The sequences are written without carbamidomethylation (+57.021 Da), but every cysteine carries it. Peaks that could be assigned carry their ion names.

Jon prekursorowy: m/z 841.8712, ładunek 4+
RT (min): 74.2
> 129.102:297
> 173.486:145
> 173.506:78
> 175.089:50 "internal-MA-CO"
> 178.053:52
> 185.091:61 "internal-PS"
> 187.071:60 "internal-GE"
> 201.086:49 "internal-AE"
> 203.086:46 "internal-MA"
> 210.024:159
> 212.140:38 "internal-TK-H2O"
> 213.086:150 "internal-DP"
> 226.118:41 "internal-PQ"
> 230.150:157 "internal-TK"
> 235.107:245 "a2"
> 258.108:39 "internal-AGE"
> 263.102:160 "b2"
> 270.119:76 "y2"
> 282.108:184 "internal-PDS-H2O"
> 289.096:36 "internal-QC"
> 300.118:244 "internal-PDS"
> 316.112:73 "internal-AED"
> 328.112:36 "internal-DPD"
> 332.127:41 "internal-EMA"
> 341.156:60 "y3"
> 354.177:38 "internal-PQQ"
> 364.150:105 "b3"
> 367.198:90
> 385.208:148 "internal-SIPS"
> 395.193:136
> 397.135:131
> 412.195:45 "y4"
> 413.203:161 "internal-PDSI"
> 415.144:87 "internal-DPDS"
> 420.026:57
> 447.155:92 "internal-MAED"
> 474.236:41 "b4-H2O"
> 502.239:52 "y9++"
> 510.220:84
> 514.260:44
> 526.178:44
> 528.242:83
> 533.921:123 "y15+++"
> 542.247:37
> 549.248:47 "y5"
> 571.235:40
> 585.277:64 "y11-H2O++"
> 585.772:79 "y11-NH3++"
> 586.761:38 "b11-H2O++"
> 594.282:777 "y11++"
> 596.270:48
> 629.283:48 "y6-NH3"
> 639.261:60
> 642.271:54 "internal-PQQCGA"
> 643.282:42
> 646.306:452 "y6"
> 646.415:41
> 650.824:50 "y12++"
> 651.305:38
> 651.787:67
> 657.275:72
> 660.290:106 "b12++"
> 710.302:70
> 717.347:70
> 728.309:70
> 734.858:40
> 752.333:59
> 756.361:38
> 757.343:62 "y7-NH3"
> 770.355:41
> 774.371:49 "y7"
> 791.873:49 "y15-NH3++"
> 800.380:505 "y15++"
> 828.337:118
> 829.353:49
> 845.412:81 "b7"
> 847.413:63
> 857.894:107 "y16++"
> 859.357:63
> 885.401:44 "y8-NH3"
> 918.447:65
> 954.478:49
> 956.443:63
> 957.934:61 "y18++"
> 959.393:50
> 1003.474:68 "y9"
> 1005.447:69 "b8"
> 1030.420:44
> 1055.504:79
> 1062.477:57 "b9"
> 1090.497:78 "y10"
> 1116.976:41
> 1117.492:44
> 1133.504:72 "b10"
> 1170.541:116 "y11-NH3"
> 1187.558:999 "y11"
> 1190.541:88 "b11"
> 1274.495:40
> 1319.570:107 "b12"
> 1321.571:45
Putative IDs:
- DFTKPQQCGAGEMAEDPDSIPSTQQPHAAHN, 99%
Precursor mass error: +1.1 ppm | Matched intensity: 70% | Neutral mass: 3363.456 Da

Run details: Biological source: Mus musculus. Protease: trypsin. Run on Orbitrap Fusion Lumos, fragmented with HCD.